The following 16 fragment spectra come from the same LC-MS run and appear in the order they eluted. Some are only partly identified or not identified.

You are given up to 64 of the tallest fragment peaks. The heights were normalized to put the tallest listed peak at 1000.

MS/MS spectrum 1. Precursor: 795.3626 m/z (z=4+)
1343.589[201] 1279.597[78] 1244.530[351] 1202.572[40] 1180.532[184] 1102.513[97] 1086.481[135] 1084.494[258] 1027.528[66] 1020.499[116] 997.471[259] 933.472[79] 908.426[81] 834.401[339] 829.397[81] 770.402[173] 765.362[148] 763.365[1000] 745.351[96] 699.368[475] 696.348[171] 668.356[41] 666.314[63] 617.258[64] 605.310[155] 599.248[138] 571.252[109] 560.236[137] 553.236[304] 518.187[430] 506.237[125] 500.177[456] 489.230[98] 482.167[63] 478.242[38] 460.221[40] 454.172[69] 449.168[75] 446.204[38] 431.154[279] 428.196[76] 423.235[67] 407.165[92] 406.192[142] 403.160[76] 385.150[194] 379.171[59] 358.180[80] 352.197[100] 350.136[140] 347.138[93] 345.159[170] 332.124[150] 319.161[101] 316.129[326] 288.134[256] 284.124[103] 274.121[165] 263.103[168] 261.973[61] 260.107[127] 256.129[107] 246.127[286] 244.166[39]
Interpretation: EGFDSVC[+57.0215]LATLHPN[+0.9840]GHVVC[+57.0215]SYAPLM[+15.9949]SDGK
Chance of being right: 0.90
Mods: carbamidomethylation on C7, deamidation on N14, carbamidomethylation on C19 and oxidation on M25
Share of listed intensity explained: 73%
Peak annotations:
  763.365 y7
  699.368 y7-CH4SO
  518.187 b5-H2O
  1244.530 y11
  834.401 y8
  316.129 b3-H2O
  553.236 y5
  246.127 internal-C[+57.0215]L-CO
  431.154 b4-H2O
  997.471 y9
  1084.494 y10
  1343.589 y12
  1180.532 y11-CH4SO
  770.402 y8-CH4SO
  345.159 internal-C[+57.0215]LA
  263.103 internal-FD
  274.121 internal-C[+57.0215]L
  332.124 internal-FDS-H2O
  406.192 y4
  350.136 internal-FDS
  560.236 internal-PLM[+15.9949]SD
  260.107 internal-VC[+57.0215]
  506.237 internal-PN[+0.9840]GHV
  1020.499 y10-CH4SO
  319.161 y3
  352.197 internal-TLH
  489.230 y5-CH4SO
  745.351 y7-H2O
  347.138 internal-SVC[+57.0215]
  407.165 internal-HPN[+0.9840]G
  358.180 internal-PLM[+15.9949]
  933.472 y9-CH4SO
  1279.597 y12-CH4SO
  449.168 b4
  423.235 internal-ATLH
  617.258 b6-H2O
  666.314 y6
  482.167 internal-C[+57.0215]SYA
  460.221 internal-SVC[+57.0215]L
  446.204 internal-C[+57.0215]LAT

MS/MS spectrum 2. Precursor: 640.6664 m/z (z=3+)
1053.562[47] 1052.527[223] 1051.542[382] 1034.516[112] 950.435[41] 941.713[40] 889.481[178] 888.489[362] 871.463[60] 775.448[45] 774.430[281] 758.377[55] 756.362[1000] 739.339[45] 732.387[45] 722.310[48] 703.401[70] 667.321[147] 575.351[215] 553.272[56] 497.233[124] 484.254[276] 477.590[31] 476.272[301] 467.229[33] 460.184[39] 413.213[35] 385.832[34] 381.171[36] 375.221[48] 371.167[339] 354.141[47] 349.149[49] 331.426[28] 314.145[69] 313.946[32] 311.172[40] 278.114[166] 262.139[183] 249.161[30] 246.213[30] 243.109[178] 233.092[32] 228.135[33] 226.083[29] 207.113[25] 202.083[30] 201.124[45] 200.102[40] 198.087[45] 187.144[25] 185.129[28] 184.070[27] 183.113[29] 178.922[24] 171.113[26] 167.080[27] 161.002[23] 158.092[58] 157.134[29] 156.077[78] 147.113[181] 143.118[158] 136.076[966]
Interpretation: [+57.0215]-ANQLSNALYNAQVTLDK
Chance of being right: 0.70
Peak annotations:
  756.362 b7
  136.076 imm. Y
  1051.542 y9
  888.489 y8
  371.167 b3
  476.272 y4
  774.430 y7
  484.254 b4
  262.139 y2
  147.113 y1
  243.109 b2
  278.114 internal-YN
  667.321 b6-H2O
  1034.516 y9-NH3
  703.401 y6
  314.145 internal-NAQ
  871.463 y8-NH3
  553.272 b5-H2O
  349.149 internal-YNA
  375.221 y3
  354.141 b3-NH3
  201.124 internal-LS
  739.339 b7-NH3
  200.102 internal-AQ
  413.213 internal-NAQV
  228.135 internal-QV
  467.229 b4-NH3
  202.083 internal-SN
  183.113 internal-LS-H2O
  226.083 b2-NH3
  157.134 internal-AL-CO
  185.129 internal-AL
  184.070 internal-SN-H2O

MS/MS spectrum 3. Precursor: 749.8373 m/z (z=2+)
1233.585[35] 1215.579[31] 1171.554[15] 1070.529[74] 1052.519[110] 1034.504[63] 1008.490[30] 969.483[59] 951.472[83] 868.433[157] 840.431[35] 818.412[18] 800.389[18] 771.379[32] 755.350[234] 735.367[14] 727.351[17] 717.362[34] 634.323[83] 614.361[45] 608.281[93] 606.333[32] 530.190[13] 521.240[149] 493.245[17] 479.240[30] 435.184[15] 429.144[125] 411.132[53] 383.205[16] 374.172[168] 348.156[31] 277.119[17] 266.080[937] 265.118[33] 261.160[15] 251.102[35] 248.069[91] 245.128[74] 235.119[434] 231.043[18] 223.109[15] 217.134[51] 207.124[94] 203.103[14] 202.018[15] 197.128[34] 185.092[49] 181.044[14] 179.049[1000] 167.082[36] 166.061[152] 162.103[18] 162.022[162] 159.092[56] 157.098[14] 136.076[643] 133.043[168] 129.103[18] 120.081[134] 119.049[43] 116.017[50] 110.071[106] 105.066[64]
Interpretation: PHPFEFITTYSC[+57.0215]
Chance of being right: 0.99
Mods: carbamidomethylation on C12
Share of listed intensity explained: 83%
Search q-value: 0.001
Peak annotations:
  179.049 y1
  266.080 y2
  136.076 imm. Y
  235.119 b2
  755.350 b6
  374.172 internal-PFE
  133.043 imm. C(cam)
  868.433 b7
  521.240 internal-PFEF
  120.081 imm. F
  429.144 y3
  1052.519 b9-H2O
  110.071 imm. H
  207.124 a2
  608.281 b5
  248.069 y2-H2O
  634.323 internal-PFEFI
  951.472 b8-H2O
  245.128 internal-PF
  1070.529 b9
  969.483 b8
  411.132 y3-H2O
  217.134 internal-PF-CO
  185.092 internal-TT-H2O
  251.102 internal-YS
  1233.585 b10
  265.118 internal-TY
  1215.579 b10-H2O
  479.240 b4
  277.119 internal-FE
  727.351 a6
  261.160 internal-FI
  223.109 internal-YS-CO
  203.103 internal-TT
  735.367 internal-PFEFIT
  530.190 y4

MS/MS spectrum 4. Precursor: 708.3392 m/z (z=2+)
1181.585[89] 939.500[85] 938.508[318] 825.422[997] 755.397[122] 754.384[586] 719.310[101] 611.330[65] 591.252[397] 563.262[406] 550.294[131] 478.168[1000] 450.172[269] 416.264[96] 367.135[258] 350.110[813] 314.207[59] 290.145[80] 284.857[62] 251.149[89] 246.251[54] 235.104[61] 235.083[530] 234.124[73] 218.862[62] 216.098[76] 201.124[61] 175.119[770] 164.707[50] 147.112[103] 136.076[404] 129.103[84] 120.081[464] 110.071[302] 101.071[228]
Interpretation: HN[-17.0265]DQIAGFFIDR
Chance of being right: 0.75
Peak annotations:
  478.168 b4
  825.422 y7
  350.110 b3
  175.119 y1
  754.384 y6
  235.083 b2
  120.081 imm. F
  591.252 b5
  938.508 y8
  110.071 imm. H
  450.172 a4
  101.071 imm. Q
  550.294 y4
  719.310 b7
  1181.585 y10
  290.145 y2

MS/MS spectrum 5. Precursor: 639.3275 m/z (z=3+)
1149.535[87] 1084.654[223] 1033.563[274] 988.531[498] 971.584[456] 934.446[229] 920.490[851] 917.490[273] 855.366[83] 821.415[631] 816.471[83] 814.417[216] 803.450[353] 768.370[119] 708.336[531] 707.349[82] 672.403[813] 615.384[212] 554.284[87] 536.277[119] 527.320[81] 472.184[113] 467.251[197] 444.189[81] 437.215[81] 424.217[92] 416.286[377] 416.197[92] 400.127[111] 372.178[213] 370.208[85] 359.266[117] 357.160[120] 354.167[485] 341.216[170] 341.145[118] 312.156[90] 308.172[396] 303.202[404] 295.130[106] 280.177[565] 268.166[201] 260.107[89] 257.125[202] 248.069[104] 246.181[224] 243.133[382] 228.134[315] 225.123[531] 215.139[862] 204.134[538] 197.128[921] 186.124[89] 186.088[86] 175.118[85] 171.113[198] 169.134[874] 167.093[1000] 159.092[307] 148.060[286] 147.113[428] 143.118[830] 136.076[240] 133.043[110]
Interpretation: EIELSC[+57.0215]PVANMGAQLVK[+57.0215]
Chance of being right: 0.70
Peak annotations:
  215.139 a2
  672.403 y6
  204.134 y1
  225.123 b2-H2O
  988.531 y9
  354.167 b3-H2O
  303.202 y2
  243.133 b2
  416.286 y3
  803.450 y7
  917.490 y8
  372.178 b3
  615.384 y5
  257.125 internal-GAQ
  268.166 internal-PVA
  467.251 b4-H2O
  341.216 internal-QLV
  357.160 internal-C[+57.0215]PV
  133.043 imm. C(cam)
  416.197 internal-VANM
  186.124 y1-H2O
  260.107 internal-MGA
  554.284 b5-H2O
  370.208 internal-GAQL
  707.349 y13-H2O²⁺
  527.320 y4-NH3
  444.189 internal-SC[+57.0215]PV

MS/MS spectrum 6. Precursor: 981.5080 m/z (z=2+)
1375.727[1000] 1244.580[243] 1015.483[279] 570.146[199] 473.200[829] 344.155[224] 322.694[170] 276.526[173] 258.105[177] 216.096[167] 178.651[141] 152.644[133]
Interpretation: TNQEIPQIITSFQANEK at M+1
Chance of being right: 0.90
Mods: none
Share of listed intensity explained: 59%
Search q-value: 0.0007
Peak annotations:
  1375.727 y12
  473.200 b4
  344.155 b3
  216.096 b2

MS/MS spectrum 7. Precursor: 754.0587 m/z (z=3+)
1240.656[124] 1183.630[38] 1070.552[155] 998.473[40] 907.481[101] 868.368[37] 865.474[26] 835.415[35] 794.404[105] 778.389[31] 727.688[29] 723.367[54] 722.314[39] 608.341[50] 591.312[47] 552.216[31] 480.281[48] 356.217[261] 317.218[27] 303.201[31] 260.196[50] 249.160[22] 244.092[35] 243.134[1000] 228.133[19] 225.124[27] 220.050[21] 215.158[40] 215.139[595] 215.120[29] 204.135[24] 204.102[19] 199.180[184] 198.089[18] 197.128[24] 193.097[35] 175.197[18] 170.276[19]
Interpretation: unassigned

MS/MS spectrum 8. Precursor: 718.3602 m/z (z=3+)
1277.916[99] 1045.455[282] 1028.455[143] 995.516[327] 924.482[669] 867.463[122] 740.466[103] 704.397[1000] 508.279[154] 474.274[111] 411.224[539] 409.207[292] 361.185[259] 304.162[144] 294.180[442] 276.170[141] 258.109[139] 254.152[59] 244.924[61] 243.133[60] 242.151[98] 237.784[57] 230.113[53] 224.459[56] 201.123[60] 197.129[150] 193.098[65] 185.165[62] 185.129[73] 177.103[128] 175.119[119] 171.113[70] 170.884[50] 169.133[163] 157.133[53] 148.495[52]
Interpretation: GIQEAM[+15.9949]QN[+0.9840]GVLAGYPVVDFK
Chance of being right: 0.80
Peak annotations:
  704.397 y6
  924.482 y8
  411.224 internal-PVVD
  294.180 y2
  995.516 y9
  409.207 y3
  1045.455 b10
  169.133 internal-PV-CO
  508.279 y4
  197.129 internal-PV
  276.170 y2-H2O
  258.109 internal-QE
  867.463 y7
  242.151 internal-IQ
  185.129 internal-LA
  171.113 b2
  230.113 internal-QE-CO
  157.133 internal-LA-CO

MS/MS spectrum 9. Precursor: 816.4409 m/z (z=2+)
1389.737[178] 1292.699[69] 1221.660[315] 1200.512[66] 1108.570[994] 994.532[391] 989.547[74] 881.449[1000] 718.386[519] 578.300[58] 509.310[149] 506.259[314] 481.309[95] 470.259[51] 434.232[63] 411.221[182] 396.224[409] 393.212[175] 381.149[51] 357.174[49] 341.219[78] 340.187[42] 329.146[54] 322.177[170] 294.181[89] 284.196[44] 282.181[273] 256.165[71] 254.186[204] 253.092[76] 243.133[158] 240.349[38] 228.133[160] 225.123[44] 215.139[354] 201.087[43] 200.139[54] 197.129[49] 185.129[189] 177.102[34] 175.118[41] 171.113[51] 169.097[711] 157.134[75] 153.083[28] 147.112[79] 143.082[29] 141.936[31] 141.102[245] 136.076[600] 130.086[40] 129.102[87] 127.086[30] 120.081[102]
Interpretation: unknown

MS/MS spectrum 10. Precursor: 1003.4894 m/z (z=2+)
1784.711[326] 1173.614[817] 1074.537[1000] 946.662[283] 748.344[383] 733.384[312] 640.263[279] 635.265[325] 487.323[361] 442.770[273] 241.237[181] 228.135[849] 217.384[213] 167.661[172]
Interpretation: LNEN[+0.9840]DFVVGAVVISDDGNK
Chance of being right: 0.85
Mods: deamidation on N4
Share of listed intensity explained: 58%
Peak annotations:
  1074.537 y11
  228.135 b2
  1173.614 y12
  748.344 y7
  635.265 y6

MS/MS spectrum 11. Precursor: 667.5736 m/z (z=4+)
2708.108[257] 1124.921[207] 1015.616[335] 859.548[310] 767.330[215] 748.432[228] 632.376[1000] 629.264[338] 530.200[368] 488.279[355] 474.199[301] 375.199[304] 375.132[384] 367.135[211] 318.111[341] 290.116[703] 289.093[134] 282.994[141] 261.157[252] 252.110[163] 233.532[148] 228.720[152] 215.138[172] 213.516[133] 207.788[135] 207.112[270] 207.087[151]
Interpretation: [+57.0215]-GHDYVLDNVHFHAPMEFLINNK
Chance of being right: 0.25
Other candidates: GH[+57.0215]DYVLDNVHFHAPMEFLINNK (0.10)
Peak annotations, assuming the first:
  530.200 b4
  488.279 y4
  629.264 b5
  375.199 y3
  261.157 y2
  748.432 y6
  367.135 b3
  252.110 b2

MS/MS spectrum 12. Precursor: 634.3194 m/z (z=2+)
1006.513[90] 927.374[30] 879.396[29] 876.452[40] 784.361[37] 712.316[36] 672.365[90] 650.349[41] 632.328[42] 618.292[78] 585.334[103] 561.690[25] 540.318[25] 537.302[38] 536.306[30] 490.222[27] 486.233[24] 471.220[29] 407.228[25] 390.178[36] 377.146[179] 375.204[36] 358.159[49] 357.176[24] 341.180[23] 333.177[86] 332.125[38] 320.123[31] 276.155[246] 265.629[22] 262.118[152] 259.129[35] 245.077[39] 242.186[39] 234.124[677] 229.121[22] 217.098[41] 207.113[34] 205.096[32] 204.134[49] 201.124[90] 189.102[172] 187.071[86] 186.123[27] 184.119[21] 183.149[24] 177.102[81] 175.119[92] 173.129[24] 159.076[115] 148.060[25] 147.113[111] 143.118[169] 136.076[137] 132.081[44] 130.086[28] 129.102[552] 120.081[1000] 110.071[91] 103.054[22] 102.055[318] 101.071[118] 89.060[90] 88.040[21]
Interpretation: [+57.0215]-GFDLQNFIKE
Chance of being right: 0.75
Peak annotations:
  120.081 imm. F
  234.124 a2
  102.055 imm. E
  276.155 y2
  377.146 b3
  262.118 b2
  101.071 imm. Q
  1006.513 y8
  618.292 b5
  650.349 y5
  242.186 internal-IK
  390.178 internal-QNF
  375.204 internal-NFI
  259.129 y2-NH3
  536.306 y4
  471.220 internal-DLQN
  879.396 b7
  490.222 b4
  148.060 y1
  357.176 internal-DLQ
  88.040 imm. D

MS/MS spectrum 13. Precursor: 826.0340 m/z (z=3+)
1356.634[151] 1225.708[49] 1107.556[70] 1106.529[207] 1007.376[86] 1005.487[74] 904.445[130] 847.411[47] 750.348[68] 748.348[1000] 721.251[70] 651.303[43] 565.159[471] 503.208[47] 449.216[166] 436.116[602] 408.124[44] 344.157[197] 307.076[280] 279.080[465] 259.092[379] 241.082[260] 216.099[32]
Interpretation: C[+39.9949]YEEVGSQAISYTTGVPAMC[+57.0215]AAK
Chance of being right: 0.75
Peak annotations:
  748.348 y7
  436.116 b3
  565.159 b4
  279.080 a2
  259.092 internal-EE
  307.076 b2
  241.082 internal-EE-H2O
  1106.529 y11
  344.157 internal-GSQA
  449.216 y4
  1356.634 y13
  904.445 y9
  1007.376 b9
  1005.487 y10
  721.251 b6
  847.411 y8
  408.124 a3
  651.303 y6
  216.099 internal-SQ

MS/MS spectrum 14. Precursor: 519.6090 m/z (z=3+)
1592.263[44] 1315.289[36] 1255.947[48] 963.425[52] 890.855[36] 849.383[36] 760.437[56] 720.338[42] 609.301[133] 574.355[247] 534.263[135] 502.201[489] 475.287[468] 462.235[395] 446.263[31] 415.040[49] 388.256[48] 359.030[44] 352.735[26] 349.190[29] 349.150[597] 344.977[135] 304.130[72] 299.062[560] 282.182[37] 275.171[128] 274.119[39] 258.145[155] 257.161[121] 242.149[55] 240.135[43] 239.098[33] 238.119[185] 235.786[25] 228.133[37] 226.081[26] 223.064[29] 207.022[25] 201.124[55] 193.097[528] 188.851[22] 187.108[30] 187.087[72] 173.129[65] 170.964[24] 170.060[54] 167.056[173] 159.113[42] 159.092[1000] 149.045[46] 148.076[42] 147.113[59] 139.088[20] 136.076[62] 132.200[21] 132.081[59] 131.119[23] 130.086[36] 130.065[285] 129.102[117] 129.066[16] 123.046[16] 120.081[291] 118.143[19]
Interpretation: [+57.0215]-YQIFTSWVSLQK
Chance of being right: 0.75
Peak annotations:
  159.092 imm. W
  349.150 b2
  193.097 a1
  475.287 y4
  462.235 b3
  120.081 imm. F
  574.355 y5
  258.145 y2-NH3
  609.301 b4
  275.171 y2
  257.161 y2-H2O
  129.102 y1-H2O
  173.129 internal-SL-CO
  136.076 imm. Y
  147.113 y1
  760.437 y6
  201.124 internal-SL
  242.149 internal-QI
  388.256 y3
  159.113 internal-VS-CO
  274.119 internal-SW
  130.086 y1-NH3
  187.108 internal-VS

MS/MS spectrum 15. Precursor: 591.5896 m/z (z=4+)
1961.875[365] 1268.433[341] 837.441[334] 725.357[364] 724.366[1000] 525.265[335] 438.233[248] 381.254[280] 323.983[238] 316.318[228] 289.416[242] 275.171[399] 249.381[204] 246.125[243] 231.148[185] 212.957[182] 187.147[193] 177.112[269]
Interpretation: KKFPILGVC[+57.0215]LGLQALAQSYGAK at M+1
Chance of being right: 0.60
Peak annotations:
  724.366 y7
  275.171 y3
  525.265 y5
  837.441 y8
  438.233 y4

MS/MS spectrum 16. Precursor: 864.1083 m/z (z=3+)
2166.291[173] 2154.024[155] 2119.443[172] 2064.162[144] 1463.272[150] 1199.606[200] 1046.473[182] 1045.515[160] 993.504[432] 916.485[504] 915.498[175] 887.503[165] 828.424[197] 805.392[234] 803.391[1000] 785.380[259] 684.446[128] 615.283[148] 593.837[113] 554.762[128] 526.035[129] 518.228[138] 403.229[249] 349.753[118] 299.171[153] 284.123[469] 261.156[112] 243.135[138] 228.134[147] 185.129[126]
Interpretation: LNAIFNEIPADYAIELPSTN[+0.9840]AANK
Chance of being right: 0.85
Mods: deamidation on N20
Share of listed intensity explained: 58%
Peak annotations:
  803.391 y8
  916.485 y9
  284.123 internal-PAD
  785.380 b7-NH3
  403.229 y4
  915.498 b8
  887.503 a8
  1045.515 y10
  299.171 b3
  228.134 b2
  243.135 internal-EI
  518.228 internal-PADYA
  185.129 internal-AI
  261.156 y2

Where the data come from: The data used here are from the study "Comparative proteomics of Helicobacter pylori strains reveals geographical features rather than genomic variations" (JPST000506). Recorded for this sample: organism: Helicobacter pylori. Protease used: trypsin.